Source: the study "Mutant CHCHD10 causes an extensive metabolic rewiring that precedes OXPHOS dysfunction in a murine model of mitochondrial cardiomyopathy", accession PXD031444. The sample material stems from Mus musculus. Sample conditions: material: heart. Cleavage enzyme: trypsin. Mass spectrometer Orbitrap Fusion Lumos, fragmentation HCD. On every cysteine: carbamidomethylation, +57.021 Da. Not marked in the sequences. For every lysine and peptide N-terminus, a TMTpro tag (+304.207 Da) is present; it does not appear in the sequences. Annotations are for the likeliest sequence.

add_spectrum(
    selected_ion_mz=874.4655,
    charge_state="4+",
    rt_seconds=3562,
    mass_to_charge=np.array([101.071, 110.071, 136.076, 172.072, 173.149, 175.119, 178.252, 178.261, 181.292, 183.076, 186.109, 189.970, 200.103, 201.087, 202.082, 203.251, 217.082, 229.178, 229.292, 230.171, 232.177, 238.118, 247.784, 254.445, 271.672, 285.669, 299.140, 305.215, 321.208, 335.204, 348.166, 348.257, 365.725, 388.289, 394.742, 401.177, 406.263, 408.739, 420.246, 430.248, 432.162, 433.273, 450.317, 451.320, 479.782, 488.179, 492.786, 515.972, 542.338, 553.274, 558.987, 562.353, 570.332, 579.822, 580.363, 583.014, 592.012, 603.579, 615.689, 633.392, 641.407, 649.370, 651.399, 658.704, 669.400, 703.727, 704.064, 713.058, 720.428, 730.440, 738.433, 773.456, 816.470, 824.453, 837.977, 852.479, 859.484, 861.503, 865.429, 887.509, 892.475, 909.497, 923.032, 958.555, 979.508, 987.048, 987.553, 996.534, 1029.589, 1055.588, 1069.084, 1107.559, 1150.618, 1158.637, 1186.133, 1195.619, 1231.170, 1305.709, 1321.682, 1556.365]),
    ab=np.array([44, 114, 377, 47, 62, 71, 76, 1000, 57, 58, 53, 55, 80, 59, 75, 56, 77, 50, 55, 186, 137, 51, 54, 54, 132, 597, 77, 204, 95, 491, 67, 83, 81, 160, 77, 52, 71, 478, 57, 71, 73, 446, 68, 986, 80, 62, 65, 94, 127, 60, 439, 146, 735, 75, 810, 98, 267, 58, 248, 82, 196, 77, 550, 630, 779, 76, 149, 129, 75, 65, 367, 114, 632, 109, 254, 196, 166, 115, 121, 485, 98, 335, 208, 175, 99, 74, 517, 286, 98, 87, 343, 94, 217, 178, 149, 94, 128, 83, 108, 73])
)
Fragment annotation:
451.320: y1 +K
580.363: y2 +E
651.399: y3 +A
738.433: y4 +S
852.479: y5 +N
909.497: y6 +G
996.534: y7 +S
1195.619: y9 +AQ
433.273: b1 +Q
570.332: b2 +H
285.669: b2²⁺
669.400: b3 +V
335.204: b3²⁺
816.470: b4 +F
408.739: b4²⁺
492.786: b6²⁺ +PA
773.456: b8²⁺ +EK
515.972: b8³⁺
837.977: b9²⁺ +E
558.987: b9³⁺
887.509: b10²⁺ +V
592.012: b10³⁺
923.032: b11²⁺ +A
615.689: b11³⁺
987.553: b12²⁺ +E
658.704: b12³⁺
1069.084: b13²⁺ +Y
713.058: b13³⁺
1150.618: b14²⁺ +Y
1186.133: b15²⁺ +A
562.353: y2-H2O
633.392: y3-H2O
720.428: y4-H2O
892.475: y6-NH3
979.508: y7-NH3
1107.559: y8-NH3
542.338: a2
641.407: a3
172.072: internal GN
183.076: internal AE-H2O
200.103: internal AQ
201.087: internal AE
202.082: internal NS
730.440: internal PAEK
859.484: internal PAEKE
958.555: internal PAEKEV
101.071: Imm-Q
110.071: Imm-H
136.076: Imm-Y
305.215: whole tag
Proposed peptide: QHVFPAEKEVAEYYAQSGNSAEK, confident, 99%
Chemical formula: C138[13C]21H243N33[15N]6O48 | Error: +0.8 ppm | Intensity explained: 73% | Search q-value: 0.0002 | Protein: Acyl-CoA dehydrogenase family member 11 (Acad11, Q80XL6) | Species: Mus musculus | Observed mass: 3493.833 Da | Order taken from the database: P5-A6, E7-K8